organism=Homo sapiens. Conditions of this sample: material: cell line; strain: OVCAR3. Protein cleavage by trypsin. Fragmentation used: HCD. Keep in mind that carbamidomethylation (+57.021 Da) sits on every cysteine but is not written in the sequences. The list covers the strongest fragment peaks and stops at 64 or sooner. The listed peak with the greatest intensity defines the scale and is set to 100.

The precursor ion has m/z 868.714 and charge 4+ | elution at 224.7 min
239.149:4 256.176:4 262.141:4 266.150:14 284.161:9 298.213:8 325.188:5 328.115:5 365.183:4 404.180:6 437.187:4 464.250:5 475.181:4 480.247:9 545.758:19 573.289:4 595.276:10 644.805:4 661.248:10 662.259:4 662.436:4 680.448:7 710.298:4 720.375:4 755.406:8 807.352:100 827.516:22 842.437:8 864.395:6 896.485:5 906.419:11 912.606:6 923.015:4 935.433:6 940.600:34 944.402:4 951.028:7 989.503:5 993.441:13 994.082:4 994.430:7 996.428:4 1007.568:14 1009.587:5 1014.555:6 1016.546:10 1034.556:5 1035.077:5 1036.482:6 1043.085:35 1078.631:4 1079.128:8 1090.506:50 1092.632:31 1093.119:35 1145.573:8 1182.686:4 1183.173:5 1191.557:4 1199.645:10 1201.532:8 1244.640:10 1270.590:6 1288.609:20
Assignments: b2-NH3 239.149, b2 256.176, y2 262.141, int. PSV-H2O 266.150, int. PSV 284.161, int. PLN 325.188, int. PDD 328.115, y7 2+ 404.180, int. PDDF 475.181, y4 480.247, y10 2+ 545.758, y5 595.276, y12 2+ 644.805, int. PDDFAD 661.248, b6-H2O 662.436, b6 680.448, y6 710.298, y7 807.352, b7 827.516, y8 906.419, a8 912.606, b8 940.600, b17 2+ 951.028, b18 2+ 1007.568, b19 2+ 1043.085, y10 1090.506, y11 1191.557, y12-H2O 1270.590, y12 1288.609
Suggested sequence: VRPLLTFLPLNAQENHGLAVPTPSVPDDFADK (99%)
PTMs: none | Molecular formula: C158H247N41O47 | Bonds covered: 16 of 31 | Organism: Homo sapiens